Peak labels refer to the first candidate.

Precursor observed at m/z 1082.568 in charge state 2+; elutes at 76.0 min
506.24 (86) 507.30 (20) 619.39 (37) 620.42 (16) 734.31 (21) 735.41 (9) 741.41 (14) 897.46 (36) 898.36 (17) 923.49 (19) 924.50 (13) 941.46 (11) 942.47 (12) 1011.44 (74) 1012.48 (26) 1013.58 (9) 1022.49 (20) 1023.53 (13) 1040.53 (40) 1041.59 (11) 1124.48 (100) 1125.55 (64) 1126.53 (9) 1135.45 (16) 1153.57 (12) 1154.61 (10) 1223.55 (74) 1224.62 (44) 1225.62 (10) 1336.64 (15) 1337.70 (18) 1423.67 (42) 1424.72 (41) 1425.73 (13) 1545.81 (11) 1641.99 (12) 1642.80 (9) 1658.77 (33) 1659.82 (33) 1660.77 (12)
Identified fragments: 506.24: y4, 619.39: y5 +L, 734.31: y6 +D, 897.46: y7 +Y, 1011.44: y8 +N, 1124.48: y9 +L, 1223.55: y10 +V, 1336.64: y11 +L, 1423.67: y12 +S, 741.41: b7, 941.46: b9 +SL, 1040.53: b10 +V, 1153.57: b11 +L, 1545.81: b14 +NYD, 1658.77: b15 +L, 923.49: b9-H2O, 1022.49: b10-H2O, 507.30: y4 iso1, 620.42: y5 iso1, 735.41: y6 iso1, 898.36: y7 iso1, 924.50: b9-H2O iso1, 1012.48: y8 iso1, 1023.53: b10-H2O iso1, 1041.59: b10 iso1, 1125.55: y9 iso1, 1154.61: b11 iso1, 1224.62: y10 iso1, 1424.72: y12 iso1, 1659.82: b15 iso1
Candidates:
1) GIDVEQVSLVLNYDLPFSR (confidence 99%)
Elemental formula: C98H154N24O31 | Theoretical neutral mass: 2163.1212 Da | Backbone bonds with an ion: 9 of 18 | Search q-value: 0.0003 | Order taken from the database: G1-V7, P16-R19

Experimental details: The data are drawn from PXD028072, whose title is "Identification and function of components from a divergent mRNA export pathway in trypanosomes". Sample from Trypanosoma cruzi Dm28c. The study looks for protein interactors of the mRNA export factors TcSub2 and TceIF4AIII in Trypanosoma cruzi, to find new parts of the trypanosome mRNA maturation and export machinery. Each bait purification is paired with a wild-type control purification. Sample conditions: strain: Dm28c; treatment: pull-down bait TcSub2. Proteolysis was carried out with trypsin. Acquisition instrument: LTQ Orbitrap XL ETD. Expect fragment mass errors of up to 0.5 m/z.